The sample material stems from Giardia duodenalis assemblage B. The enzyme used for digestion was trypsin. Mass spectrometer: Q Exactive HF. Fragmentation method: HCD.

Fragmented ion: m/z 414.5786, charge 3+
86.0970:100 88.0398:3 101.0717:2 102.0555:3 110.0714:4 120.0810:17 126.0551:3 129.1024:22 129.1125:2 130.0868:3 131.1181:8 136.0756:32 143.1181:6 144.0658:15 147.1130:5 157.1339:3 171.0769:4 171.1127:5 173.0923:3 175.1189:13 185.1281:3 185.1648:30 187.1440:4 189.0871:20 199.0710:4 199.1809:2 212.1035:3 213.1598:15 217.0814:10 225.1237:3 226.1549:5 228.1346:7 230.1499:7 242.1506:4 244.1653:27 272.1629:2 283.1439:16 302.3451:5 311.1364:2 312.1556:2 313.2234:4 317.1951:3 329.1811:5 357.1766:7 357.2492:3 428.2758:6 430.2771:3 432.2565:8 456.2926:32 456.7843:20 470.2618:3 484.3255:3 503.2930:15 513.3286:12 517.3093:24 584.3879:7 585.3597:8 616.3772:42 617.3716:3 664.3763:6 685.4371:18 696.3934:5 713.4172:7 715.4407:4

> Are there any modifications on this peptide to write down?
Nope.

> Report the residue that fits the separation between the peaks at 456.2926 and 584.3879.
The gap amounts to 128.0953; the matching residue is lysine (K) at residue mass 128.0950.

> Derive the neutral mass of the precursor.
From (m/z − 1.00728) × 3 we get 1240.714 Da.

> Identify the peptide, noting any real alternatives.
DTLGGITKPAIR
Probability: 99%

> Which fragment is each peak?
- imm L/I, 86.0970
- a1, 88.0398
- imm R, 129.1125
- y1, 175.1189
- a2, 189.0871
- b2-18, 199.0710
- b2, 217.0814
- LGG internal, 228.1346
- TLG internal, 272.1629
- b3-18, 312.1556
- TLGG internal, 329.1811
- y8(2+), 428.2758
- y4, 456.2926
- y9(2+), 456.7843
- y10(2+), 513.3286
- y5, 584.3879
- y6, 685.4371
Probable co-eluting peptide: IQDLLPK [z=2] - y1 147.1130, b2 242.1506, y2 244.1653, b3 357.1766, y3 357.2492, b4 470.2618, y5 585.3597, y6 713.4172